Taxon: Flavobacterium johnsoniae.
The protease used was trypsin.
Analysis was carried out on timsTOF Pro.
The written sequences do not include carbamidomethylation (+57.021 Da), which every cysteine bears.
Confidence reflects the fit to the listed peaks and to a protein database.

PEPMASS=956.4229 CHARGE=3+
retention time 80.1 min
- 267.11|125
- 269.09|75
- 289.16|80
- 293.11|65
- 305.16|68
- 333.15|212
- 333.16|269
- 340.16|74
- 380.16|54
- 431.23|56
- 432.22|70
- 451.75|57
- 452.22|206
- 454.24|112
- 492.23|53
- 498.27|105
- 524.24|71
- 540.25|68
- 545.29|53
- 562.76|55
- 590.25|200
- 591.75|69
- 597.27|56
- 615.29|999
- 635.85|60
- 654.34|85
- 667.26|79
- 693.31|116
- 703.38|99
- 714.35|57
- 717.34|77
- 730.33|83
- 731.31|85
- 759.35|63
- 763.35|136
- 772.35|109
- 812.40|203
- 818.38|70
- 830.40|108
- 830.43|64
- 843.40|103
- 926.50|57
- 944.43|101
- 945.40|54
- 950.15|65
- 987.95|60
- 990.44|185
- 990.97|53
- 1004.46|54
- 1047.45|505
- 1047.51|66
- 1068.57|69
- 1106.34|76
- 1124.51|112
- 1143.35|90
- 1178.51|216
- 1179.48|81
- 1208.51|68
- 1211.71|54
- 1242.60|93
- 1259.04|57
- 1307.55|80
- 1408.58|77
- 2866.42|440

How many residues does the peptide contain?
A total of 24 residues.

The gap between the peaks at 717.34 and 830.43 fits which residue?
The residue mass of leucine or isoleucine (L/I) is 113.08, which matches the gap of 113.09.

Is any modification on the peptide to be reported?
Yep: oxidation on M18.

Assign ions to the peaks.
ion	m/z
y2 +NR	289.16
y3 +Y	452.22
y4 +Y	615.29
y5 +V	714.35
y6 +E	843.40
y7 +M(ox)	990.44
y8 +G	1047.45
y8^2+	524.24
y9 +M	1178.51
y10 +E	1307.55
y11 +T	1408.58
b3 +NAF	333.16
b4 +V	432.22
b7 +GNN	717.34
b8 +I	830.43
b10 +MY	1124.51
y8-CH4SO^2+	492.23
y15-NH3^2+	945.40
y21-H2O^2+	1259.04
b8-H2O	812.40
b9-NH3	944.43
a3	305.16
int(VYYN)	540.25

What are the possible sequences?
NAFVGNNIMYSFTTEMGM(ox)EVYYNR
Reliability: very high

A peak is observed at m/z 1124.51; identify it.
m/z: 1124.51 | Ion: b10 | Description: the first 10 residues (NAFVGNNIMY), charge 1+

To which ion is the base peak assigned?
m/z 615.29, ion y4, the last 4 residues (YYNR), charge 1+.